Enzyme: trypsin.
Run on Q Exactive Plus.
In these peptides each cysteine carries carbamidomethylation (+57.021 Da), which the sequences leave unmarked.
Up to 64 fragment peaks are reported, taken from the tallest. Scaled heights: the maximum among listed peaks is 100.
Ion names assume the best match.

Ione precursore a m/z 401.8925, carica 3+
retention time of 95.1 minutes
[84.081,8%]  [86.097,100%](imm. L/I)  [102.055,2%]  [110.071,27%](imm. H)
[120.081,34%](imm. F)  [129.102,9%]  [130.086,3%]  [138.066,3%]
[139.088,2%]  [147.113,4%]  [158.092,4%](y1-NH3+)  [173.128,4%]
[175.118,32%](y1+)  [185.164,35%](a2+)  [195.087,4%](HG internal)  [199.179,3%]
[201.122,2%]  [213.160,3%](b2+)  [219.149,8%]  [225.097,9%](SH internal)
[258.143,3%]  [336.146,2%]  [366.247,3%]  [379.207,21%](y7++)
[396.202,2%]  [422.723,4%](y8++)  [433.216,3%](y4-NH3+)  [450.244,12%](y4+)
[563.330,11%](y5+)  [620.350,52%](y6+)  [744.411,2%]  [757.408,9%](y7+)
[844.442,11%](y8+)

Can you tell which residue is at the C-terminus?
That is arginine (R).

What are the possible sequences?
IVFSHGLGAFR
ID confidence: 99%
Competing matches: none in contention

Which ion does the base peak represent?
The ion imm. L/I gives the peak at m/z 86.097; it corresponds to the immonium ion of leucine or isoleucine.

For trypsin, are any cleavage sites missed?
No.

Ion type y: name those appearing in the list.
y1, y4, y5, y6, y7 and y8.

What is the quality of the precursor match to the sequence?
Theory gives m/z 401.8926; the error is then -0.3 ppm.